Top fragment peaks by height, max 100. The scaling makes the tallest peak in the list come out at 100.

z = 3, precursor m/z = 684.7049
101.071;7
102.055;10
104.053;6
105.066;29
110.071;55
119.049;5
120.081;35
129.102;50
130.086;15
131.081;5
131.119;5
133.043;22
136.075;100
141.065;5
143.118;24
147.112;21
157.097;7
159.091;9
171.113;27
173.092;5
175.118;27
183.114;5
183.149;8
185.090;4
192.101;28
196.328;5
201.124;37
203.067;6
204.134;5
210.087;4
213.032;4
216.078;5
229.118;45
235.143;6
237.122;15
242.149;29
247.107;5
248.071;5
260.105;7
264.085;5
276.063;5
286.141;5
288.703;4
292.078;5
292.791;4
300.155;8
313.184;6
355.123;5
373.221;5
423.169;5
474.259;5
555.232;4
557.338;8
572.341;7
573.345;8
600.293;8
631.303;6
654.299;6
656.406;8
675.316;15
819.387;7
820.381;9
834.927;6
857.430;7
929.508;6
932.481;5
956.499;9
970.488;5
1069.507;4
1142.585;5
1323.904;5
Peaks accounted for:
101.071  immonium Q
102.055  immonium E
110.071  immonium H
129.102  y1-H2O
130.086  y1-NH3
133.043  immonium C(cam)
143.118  a2
147.112  y1
171.113  b2
204.134  y2
242.149  b3
300.155  internal EGL
313.184  b4
600.293  y5
857.430  y8
932.481  y19-H2O^2+
956.499  y9
1142.585  y11
Putative peptide: AVAALQGEGLSVVGTVC(cam)HVGK
Conf.: very likely
PTMs: carbamidomethylation on C17; Formula: C88H150N26O28S; Calculated monoisotopic mass: 2051.0834 Da; Precursor error: +4.6 ppm; Matched intensity: 35%; Backbone bonds with an ion: 9 of 20; Observed mass: 2051.093 Da; Order not fixed by the main ion series: A1-V2, L5-L10, S11-V12, G14-V16, C17-V19

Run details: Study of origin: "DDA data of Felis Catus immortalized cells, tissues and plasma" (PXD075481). The sample under study is from Felis catus. Protease used: trypsin. Acquired on Q Exactive HF with HCD.